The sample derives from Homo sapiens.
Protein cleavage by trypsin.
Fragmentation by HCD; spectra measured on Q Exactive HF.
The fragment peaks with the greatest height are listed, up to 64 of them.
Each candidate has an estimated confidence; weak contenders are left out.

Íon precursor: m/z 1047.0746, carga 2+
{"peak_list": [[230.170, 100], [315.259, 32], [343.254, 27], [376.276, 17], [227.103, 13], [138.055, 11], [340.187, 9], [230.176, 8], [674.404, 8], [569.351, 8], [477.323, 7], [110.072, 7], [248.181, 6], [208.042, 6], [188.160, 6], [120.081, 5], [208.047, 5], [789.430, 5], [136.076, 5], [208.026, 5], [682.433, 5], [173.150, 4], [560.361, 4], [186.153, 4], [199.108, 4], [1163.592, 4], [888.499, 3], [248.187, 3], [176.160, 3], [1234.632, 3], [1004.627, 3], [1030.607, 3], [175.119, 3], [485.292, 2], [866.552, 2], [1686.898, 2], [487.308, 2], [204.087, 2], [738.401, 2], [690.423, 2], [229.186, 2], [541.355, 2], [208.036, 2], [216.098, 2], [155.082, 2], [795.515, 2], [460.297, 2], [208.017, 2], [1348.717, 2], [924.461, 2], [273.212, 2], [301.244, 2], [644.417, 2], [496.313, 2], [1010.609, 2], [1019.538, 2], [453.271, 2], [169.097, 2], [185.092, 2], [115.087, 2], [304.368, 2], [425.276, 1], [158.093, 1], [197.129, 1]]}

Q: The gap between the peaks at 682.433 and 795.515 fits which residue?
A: It works out to 113.082, which fits leucine or isoleucine (L/I) (residue mass 113.084).

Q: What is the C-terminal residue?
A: K, lysine.

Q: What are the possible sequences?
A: [TMT6plex]-IPELLASGMVDNM[Oxidation]TK[TMT6plex]
Probability: 95%

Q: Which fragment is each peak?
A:
y1	376.276
y2	477.323
y4	738.401
b1	343.254
b3	569.351
b4	682.433
b5	795.515
b6	866.552
b8	1010.609
y2-NH3	460.297
y3-CH4SO	560.361
y4-CH4SO	674.404
y5-CH4SO	789.430
y6-CH4SO	888.499
y7-CH4SO	1019.538
y9-CH4SO	1163.592
y10-CH4SO	1234.632
y14-CH4SO	1686.898
a1	315.259
a3	541.355
int. ASG	216.098
int. PEL	340.187
int. PELL	453.271
intact tag	230.170

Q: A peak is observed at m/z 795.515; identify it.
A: It is b5 at m/z 795.515: the first 5 residues (IPELL), charge 1+.

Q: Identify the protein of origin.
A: Leukocyte elastase inhibitor (SERPINB1, P30740), residues 144 to 158.

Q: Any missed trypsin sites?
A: None present.

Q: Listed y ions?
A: y1, y2 and y4.